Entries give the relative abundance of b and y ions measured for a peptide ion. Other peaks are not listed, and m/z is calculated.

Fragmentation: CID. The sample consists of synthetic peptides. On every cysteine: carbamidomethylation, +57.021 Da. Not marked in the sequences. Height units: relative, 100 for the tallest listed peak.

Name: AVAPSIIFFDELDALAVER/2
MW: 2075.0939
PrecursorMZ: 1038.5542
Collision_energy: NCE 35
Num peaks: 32
304.162 3 y(2)
403.230 8 y(3)
474.267 18 y(4)
539.319 5 b(6)
587.351 9 y(5)
652.403 9 b(7)
658.388 10 y(6)
769.398 3 y(13)++
773.415 17 y(7)
799.471 10 b(8)
825.940 3 y(14)++
869.457 3 y(15)++
886.499 9 y(8)
917.983 100 y(16)++
946.540 10 b(9)
953.501 37 y(17)++
1015.542 11 y(9)
1061.567 2 b(10)
1130.569 24 y(10)
1190.609 5 b(11)
1277.637 26 y(11)
1303.693 6 b(12)
1418.720 5 b(13)
1424.706 35 y(12)
1489.757 4 b(14)
1537.790 24 y(13)
1602.841 12 b(15)
1650.874 2 y(14)
1673.879 4 b(16)
1772.947 5 b(17)
1834.958 5 y(16)
1901.990 2 b(18)

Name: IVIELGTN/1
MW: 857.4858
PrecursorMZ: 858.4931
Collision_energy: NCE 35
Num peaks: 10
291.130 1 y(3)
326.244 4 b(3)
404.214 46 y(4)
455.286 78 b(4)
533.257 34 y(5)
568.370 94 b(5)
625.392 69 b(6)
646.341 34 y(6)
726.440 100 b(7)
745.409 15 y(7)

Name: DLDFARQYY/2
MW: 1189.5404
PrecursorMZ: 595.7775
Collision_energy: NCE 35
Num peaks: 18
182.081 18 y(1)
229.118 16 b(2)
344.145 28 b(3)
345.145 27 y(2)
424.208 4 y(6)++
473.203 10 y(3)
481.722 15 y(7)++
491.214 94 b(4)
505.241 100 b(8)++
538.264 2 y(8)++
562.251 19 b(5)
629.304 30 y(4)
700.341 41 y(5)
718.352 15 b(6)
846.410 46 b(7)
847.410 44 y(6)
962.437 44 y(7)
1009.474 93 b(8)